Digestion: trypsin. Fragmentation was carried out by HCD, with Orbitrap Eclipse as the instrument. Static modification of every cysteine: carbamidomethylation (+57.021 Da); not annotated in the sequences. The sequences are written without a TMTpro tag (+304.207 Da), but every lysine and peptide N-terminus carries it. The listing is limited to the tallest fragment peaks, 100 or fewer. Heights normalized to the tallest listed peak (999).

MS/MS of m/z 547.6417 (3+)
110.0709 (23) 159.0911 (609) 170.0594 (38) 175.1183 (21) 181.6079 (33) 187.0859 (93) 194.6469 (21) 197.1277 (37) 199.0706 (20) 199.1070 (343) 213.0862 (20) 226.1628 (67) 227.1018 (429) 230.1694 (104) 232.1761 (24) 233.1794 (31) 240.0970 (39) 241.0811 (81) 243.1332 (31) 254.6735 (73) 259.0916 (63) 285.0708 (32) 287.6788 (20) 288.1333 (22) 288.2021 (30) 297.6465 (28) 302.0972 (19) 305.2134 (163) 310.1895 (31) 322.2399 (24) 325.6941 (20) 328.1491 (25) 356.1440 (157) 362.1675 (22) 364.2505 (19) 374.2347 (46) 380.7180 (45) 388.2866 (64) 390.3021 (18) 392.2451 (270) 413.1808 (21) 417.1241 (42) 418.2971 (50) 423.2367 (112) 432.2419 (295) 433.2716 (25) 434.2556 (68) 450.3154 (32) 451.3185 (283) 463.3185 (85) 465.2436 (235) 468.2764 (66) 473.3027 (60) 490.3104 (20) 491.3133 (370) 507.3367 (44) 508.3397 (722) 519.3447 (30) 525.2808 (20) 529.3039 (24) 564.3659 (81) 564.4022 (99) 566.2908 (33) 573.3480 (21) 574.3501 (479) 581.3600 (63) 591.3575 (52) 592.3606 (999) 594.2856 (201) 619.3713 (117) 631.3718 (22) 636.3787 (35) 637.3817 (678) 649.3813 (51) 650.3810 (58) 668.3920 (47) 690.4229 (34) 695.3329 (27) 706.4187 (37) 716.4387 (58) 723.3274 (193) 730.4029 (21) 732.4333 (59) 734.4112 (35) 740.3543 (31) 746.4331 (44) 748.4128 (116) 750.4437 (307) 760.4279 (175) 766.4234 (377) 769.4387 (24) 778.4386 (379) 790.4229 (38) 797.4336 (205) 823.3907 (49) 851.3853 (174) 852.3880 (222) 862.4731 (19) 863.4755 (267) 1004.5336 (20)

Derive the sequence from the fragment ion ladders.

The precursor ion (m/z 547.6417, charge 3+) has a neutral mass of 1639.903 Da.

y ions: C-terminus first, starting mass water plus a proton (19.018):
y1 451.3185: +432.3007 = K(+304.21)
y2 508.3397: +57.0212 = G
y3 637.3817: +129.0420 = E
y4 766.4234: +129.0417 = E
y5 863.4755: +97.0521 = P
Remainder from the last y ion to MH+: 777.44 = an unread stretch

The b series goes from the N-terminus, and its starting value is a proton (1.007):
b1 392.2451: +391.2378 = S with the terminal +304.21
b2 491.3133: +99.0682 = V
b3 592.3606: +101.0473 = T
b4 778.4386: +186.0780 = W
b6 1004.5336: +226.0950 = a gap, perhaps E + P
From: last b ion; to: whole peptide (MH+ - H2O); difference: 618.37 = a gap, perhaps K(+304.21) + W

The matched sequence, SVTWPEEGK, has a theoretical mass of 1639.907 Da.

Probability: 99%
Peak assignments: 159.0911 is Imm-W | 199.1070 is internal PE-CO | 226.1628 is y1²⁺ | 227.1018 is internal PE | 241.0811 is internal EE-H2O | 254.6735 is y2²⁺ | 259.0916 is internal EE | 288.1333 is internal TW | 305.2134 is whole tag | 310.1895 is y3-H2O²⁺ | 356.1440 is internal PEE | 364.2505 is a1 | 392.2451 is b1 | 413.1808 is internal WPE | 423.2367 is y5-H2O²⁺ | 432.2419 is y5²⁺ | 451.3185 is y1 | 463.3185 is a2 | 473.3027 is b2-H2O | 491.3133 is b2 | 508.3397 is y2 | 525.2808 is y6²⁺ | 564.3659 is a3 | 574.3501 is b3-H2O | 592.3606 is b3 | 619.3713 is y3-H2O | 637.3817 is y3 | 748.4128 is y4-H2O | 750.4437 is a4 | 760.4279 is b4-H2O | 766.4234 is y4 | 778.4386 is b4 | 863.4755 is y5 | 1004.5336 is b6